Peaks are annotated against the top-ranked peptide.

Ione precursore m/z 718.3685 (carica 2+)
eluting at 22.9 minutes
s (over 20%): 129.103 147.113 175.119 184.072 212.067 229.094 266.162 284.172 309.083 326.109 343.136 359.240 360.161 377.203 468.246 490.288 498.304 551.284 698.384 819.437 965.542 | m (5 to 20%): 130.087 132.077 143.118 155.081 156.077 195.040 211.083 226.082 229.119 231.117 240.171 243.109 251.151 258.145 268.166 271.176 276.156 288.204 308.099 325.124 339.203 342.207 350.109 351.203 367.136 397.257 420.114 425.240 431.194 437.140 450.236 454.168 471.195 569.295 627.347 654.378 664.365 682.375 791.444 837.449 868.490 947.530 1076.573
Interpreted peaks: y1 147.113 | y2 284.172 | y3 397.257 | y4 498.304 | y5 627.347 | y6 698.384 | y8 868.490 | y9 965.542 | b2 229.094 | b3 343.136 | b4 471.195 | y1-H2O 129.103 | y1-NH3 130.087 | y2-H2O 266.162 | y9-H2O 947.530 | y10-NH3 1076.573 | b2-H2O 211.083 | b2-NH3 212.067 | b3-H2O 325.124 | b3-NH3 326.109 | b4-NH3 454.168 | internal-PG 155.081 | internal-NQ 243.109 | internal-IH 251.151 | internal-PGI 268.166 | internal-PGIA 339.203 | internal-PGIAE 468.246 | internal-PGIAET 569.295
Best hit: NNNQPGIAETIHK, 99%
Precursor error: +0.6 ppm
Bond coverage: 10 of 12
Protein: Hydrolase (PMI0600, B4ESU0)
Species: Proteus mirabilis
Observed mass: 1434.722 Da
Order not shown by the fragments: G6-I7

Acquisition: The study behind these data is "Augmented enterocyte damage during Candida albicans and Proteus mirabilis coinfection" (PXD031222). The study covers Candida albicans and Proteus mirabilis HI4320. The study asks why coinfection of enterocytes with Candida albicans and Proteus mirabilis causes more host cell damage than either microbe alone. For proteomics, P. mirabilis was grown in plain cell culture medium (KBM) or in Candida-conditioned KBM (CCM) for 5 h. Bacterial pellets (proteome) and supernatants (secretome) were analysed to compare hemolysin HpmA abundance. Sample conditions: strain: HI4320; medium: KBM cell culture medium; treatment: none (unconditioned medium); time: 5 h. The proteins underwent trypsin digestion. Acquired on Q Exactive HF.